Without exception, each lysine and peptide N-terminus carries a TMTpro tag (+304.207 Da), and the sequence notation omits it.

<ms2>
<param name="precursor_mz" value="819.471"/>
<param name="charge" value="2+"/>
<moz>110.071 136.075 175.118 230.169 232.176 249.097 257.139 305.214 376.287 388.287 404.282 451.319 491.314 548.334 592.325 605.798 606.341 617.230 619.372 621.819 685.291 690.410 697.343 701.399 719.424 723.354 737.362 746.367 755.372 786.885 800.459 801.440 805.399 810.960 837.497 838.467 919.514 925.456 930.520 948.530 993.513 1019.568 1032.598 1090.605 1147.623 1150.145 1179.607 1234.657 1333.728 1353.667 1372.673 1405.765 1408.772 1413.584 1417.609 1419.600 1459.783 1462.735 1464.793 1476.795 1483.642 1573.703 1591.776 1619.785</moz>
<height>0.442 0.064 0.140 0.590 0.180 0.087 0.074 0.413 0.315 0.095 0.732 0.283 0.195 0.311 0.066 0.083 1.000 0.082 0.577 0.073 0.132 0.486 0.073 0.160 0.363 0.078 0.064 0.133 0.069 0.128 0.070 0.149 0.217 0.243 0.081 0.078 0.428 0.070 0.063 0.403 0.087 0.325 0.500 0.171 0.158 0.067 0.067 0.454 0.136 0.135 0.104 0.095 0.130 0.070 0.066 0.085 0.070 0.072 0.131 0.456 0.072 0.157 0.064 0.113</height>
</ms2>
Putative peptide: VSDLTQAAN[-17.0265]K, probable, 90%
Mods: ammonia loss on N9
Matched intensity: 58%
Organism: Mus musculus
Matched peaks: y1+ (451.319); y2+ (548.334); y3+ (619.372); y4+ (690.410); y6+ (919.514); y7+ (1032.598); y8+ (1147.623); y9+ (1234.657); b1+ (404.282); b2+ (491.314); b3+ (606.341); b4+ (719.424); b6+ (948.530); b7+ (1019.568); b8+ (1090.605); y5-NH3+ (801.440); b6-H2O+ (930.520); a1+ (376.287); precursor-NH3++ (810.960); whole tag (305.214)

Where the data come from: Species of origin: Mus musculus. The sample: strain: C57BL/6J; genotype: wild type; mixed in run: ages 6, 15, 24 and 30 months. The proteins underwent trypsin digestion. The mass spectrometer used for acquisition was Orbitrap Fusion Lumos.